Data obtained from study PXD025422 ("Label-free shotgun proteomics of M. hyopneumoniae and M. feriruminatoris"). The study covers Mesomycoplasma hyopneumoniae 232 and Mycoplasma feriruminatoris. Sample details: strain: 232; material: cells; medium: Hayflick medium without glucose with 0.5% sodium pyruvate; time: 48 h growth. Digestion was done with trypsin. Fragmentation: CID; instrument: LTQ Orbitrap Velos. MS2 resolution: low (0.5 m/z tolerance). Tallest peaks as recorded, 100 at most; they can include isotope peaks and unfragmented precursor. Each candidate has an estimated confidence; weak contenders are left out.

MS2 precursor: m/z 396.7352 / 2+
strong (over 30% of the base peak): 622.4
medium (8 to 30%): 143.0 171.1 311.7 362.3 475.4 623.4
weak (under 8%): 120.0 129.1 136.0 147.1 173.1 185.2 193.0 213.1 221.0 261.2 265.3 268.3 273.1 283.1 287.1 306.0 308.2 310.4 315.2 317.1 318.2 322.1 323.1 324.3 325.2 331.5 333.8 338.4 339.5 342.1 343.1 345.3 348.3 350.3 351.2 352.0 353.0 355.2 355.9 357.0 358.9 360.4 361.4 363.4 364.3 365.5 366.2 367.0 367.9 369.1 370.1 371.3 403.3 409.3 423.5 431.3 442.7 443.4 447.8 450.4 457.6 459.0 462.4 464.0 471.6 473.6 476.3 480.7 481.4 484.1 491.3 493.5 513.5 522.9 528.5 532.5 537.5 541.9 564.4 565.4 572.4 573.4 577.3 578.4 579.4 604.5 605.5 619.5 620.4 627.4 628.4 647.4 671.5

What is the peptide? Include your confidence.
AVFLTNK (confidence 99%)

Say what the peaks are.
a2 at 143.0 | b2 at 171.1 | y5++ at 311.7 | b3 at 318.2 | y6++ at 361.4 | y3 at 362.3 | y3 13C at 363.4 | b4 at 431.3 | y4 at 475.4 | y4 13C at 476.3 | y5 at 622.4 | y5 13C at 623.4

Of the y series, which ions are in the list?
y3, y4, y5 and y6.

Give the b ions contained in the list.
b2, b3 and b4.

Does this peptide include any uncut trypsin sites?
None were missed.